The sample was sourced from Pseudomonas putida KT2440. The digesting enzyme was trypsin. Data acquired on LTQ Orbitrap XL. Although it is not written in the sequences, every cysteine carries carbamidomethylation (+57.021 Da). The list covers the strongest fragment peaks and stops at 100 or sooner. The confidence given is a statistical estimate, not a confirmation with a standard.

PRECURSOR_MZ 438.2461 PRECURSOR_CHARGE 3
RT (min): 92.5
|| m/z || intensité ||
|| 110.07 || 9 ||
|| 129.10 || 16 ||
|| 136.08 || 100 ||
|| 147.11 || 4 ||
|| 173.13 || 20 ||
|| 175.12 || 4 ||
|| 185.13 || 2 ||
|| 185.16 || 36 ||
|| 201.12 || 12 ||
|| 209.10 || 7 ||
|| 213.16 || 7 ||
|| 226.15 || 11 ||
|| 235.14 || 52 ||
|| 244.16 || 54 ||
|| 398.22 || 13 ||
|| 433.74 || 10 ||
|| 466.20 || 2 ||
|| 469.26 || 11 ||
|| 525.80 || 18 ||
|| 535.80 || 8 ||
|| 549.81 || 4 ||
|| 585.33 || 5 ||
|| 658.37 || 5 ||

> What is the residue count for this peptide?
A total of 12 residues.

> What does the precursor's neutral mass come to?
Mass (neutral) 1311.716 Da, computed as (m/z − 1.00728) × 3.

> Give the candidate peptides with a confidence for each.
YVIAAHAIETPK (near certain)

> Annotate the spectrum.
110.07 [immonium H]; 129.10 [y1-H2O]; 136.08 [immonium Y]; 147.11 [y1]; 185.13 [IA internal]; 185.16 [VI-CO internal]; 209.10 [AH internal]; 213.16 [VI internal]; 226.15 [y2-H2O]; 235.14 [a2]; 244.16 [y2]; 398.22 [y7²⁺]; 433.74 [y8²⁺]; 469.26 [y9²⁺]; 525.80 [y10²⁺]; 658.37 [y6]

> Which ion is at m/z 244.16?
The annotation at m/z 244.16 is y2, which stands for the last 2 residues (PK), charge 1+.